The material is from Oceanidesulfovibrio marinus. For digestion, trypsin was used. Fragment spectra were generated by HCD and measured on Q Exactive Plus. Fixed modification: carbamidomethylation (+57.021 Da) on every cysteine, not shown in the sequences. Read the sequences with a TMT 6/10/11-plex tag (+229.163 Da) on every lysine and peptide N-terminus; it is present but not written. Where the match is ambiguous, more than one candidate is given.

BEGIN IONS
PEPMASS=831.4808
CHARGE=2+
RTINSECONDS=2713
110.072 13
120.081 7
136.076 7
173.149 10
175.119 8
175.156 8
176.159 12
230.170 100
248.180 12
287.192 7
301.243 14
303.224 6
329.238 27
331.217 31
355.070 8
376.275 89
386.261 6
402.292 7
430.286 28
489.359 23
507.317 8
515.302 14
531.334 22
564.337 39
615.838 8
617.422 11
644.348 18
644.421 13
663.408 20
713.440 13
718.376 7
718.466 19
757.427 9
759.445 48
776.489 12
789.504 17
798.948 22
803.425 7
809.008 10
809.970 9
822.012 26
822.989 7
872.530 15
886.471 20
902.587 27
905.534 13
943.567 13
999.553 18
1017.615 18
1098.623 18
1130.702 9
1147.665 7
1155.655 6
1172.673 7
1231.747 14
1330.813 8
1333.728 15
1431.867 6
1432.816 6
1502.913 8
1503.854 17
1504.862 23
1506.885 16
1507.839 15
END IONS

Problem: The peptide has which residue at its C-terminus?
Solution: That is lysine (K).

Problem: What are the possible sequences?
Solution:
* VGEEIEIVGMK (confidence 0.99)

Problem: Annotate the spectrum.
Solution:
ion	m/z
tag ion	230.17
y1	376.28
y3	564.34
b1	329.24
y4	663.41
b6	886.47
b4	644.35
b7	999.55
b8	1098.62
y10	1333.73
a1	301.24
b3	515.30
y6	905.53
y5	776.49
b5	757.43
y2	507.32
y8	1147.67
b2	386.26
b9	1155.66